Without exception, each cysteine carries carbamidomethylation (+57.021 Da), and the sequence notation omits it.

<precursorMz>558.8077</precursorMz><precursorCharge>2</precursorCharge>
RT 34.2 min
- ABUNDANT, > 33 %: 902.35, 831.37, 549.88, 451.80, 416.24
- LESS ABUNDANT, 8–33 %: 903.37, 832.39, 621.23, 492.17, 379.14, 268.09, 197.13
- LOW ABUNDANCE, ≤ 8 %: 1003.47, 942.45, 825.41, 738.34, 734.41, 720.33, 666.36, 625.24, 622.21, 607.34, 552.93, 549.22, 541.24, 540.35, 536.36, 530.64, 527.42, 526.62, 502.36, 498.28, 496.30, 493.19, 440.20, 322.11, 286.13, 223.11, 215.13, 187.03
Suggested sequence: LTAPLEIGM[Oxidation]R (confident, 99%)
Molecular formula: C48H85N13O15S
Calculated mass: 1115.6009 Da
Error: -0.0 ppm
Neutral mass: 1115.601 Da
Order taken from the database: none
Labelled peaks: 322.11 [y2 +M[Oxidation]R]; 379.14 [y3 +G]; 492.17 [y4 +I]; 621.23 [y5 +E]; 734.41 [y6 +L]; 831.37 [y7 +P]; 416.24 [y7++]; 902.35 [y8 +A]; 451.80 [y8++]; 1003.47 [y9 +T]; 502.36 [y9++]; 215.13 [b2 +LT]; 286.13 [b3 +A]; 496.30 [b5 +PL]; 625.24 [b6 +E]; 738.34 [b7 +I]; 942.45 [b9 +GM[Oxidation]]; 197.13 [b2-H2O]; 268.09 [b3-H2O]; 607.34 [b6-H2O]; 720.33 [b7-H2O]; 187.03 [a2]; 549.88 [precursor-H2O++]; 493.19 [y4 isotope]; 622.21 [y5 isotope]; 832.39 [y7 isotope]; 903.37 [y8 isotope]

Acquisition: Sample conditions: run type: standard; material: synthetic tryptic peptide pool. Fragmentation by CID; spectra measured on Orbitrap Fusion ETD. Fragment m/z values are accurate only to about 0.5. Sample: chemically synthesised peptides.